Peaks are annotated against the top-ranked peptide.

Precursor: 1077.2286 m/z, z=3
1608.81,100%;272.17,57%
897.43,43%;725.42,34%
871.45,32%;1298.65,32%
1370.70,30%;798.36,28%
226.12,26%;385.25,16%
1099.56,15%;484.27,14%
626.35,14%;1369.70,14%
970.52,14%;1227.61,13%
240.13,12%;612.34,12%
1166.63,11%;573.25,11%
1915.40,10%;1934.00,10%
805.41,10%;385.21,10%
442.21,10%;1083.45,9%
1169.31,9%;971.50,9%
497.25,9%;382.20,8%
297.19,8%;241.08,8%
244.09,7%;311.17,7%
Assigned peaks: y2 +PR = 272.17, y3 +I = 385.25, y7 = 871.45, y8 +V = 970.52, y9 +E = 1099.56, y10 +Q = 1227.61, y11 +A = 1298.65, y12 +A = 1369.70, y15 +PAA = 1608.81, b6 = 626.35, b7 +V = 725.42, internal PGA = 226.12, internal PAA = 240.13, internal QD = 244.09, internal PAAA = 311.17, internal PAAAA = 382.20, internal DVGL = 385.21, internal PMGGV = 442.21, internal PMGGVM = 573.25
Putative peptide: IQDVGLVPMGGVMPGAVPAAAAQEVVEEEIPR
Chance of being right: 0.90
PTMs: none
Monoisotopic mass: 3228.6523 Da
Share of listed intensity explained: 66%
Precursor neutral mass: 3228.664 Da
Order taken from the database: I1-L6, P8-V17, P18-A20, V26-E29, P31-R32

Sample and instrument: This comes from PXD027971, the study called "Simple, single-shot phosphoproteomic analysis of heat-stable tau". Organisms in this study: Macaca mulatta and Rattus norvegicus. Experimental condition: material: dorsolateral prefrontal cortex; time: 7 years of age; age group: young; extract: heat-stable fraction, total lysate (unenriched). Protein digestion was performed with trypsin. MS instrument: Q Exactive.